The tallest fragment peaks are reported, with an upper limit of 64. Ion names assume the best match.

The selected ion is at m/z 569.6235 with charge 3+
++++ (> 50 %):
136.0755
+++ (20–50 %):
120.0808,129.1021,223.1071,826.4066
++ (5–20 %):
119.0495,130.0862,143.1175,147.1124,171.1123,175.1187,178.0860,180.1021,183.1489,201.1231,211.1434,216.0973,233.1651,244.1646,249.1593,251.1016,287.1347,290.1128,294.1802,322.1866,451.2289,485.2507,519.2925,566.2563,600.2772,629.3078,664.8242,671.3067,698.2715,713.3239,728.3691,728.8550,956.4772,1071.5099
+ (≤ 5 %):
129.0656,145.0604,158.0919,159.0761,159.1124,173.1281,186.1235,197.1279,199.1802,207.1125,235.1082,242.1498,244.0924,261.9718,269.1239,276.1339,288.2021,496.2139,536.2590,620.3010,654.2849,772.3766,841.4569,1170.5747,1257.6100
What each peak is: 175.1187 is y1, 322.1866 is y2, 451.2289 is y3, 566.2563 is y4, 713.3239 is y5, 826.4066 is y6, 186.1235 is b2, 671.3067 is b6, 158.0919 is y1-NH3, 654.2849 is b6-NH3, 620.3010 is b11-NH3^2, 120.0808 is imm F
Peptide: GKNQDQPILFDEFR
Conf.: high, 99%
PTMs: none
Precursor mass error: +3.7 ppm
Explained intensity: 24%
Cleavages seen: 8 of 13
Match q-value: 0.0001
Precursor neutral mass: 1705.849 Da
Order not shown by the fragments: G1-K2, N3-Q6, P7-I8
Probably mixed in: YSGAASVDDLKDFYR, 3+, precursor 569.60. Ions: 251.1016 is b2, 485.2507 is y3, 600.2772 is y4, 728.3691 is y5, 841.4569 is y6, 956.4772 is y7, 1071.5099 is y8, 1170.5747 is y9, 1257.6100 is y10

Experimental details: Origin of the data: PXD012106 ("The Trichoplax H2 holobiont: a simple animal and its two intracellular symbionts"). The sample was taken from Trichoplax sp. H2. Sample details: material: whole animals. Proteins were subjected to digestion with trypsin. Fragment spectra were generated by HCD and measured on Q Exactive.